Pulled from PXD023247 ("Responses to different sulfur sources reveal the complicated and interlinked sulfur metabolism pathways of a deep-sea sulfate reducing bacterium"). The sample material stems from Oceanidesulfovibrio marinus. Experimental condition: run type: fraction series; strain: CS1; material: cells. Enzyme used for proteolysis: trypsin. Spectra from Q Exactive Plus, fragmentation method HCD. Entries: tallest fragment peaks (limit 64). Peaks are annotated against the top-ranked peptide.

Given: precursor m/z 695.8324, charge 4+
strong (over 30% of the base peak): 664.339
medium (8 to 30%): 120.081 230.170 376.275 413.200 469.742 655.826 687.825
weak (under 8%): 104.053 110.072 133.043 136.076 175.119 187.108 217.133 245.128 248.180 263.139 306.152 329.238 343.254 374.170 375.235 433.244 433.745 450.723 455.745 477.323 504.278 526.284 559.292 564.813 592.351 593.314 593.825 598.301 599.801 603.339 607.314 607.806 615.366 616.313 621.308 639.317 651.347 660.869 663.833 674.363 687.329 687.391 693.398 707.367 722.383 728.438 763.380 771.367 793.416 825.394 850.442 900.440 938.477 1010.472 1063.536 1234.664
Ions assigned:
  175.119 y1
  375.235 y3
  504.278 y4
  651.347 y5
  722.383 y6
  793.416 y7
  850.442 y8
  1010.472 y9
  306.152 b3^2+
  825.394 b5
  413.200 b5^2+
  938.477 b6
  469.742 b6^2+
  526.284 b7^2+
  599.801 b8^2+
  104.053 M immonium
  110.072 H immonium
  120.081 F immonium
  133.043 C(cam) immonium
  230.170 intact tag
Match: [+229.1629]-EHDVDILM[+15.9949]VGGGMGNC[+57.0215]GAAFETVR (90%); else [+229.1629]-EHDVDILMVGGGM[+15.9949]GNC[+57.0215]GAAFETVR (10%)
Theoretical neutral mass: 2779.2931 Da | Error: +2.7 ppm | Explained intensity: 28% | Bond coverage: 13 of 23 | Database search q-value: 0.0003 | Neutral mass: 2779.300 Da | Order taken from the database: E1-D3, V4-D5, V9-N15, T22-V23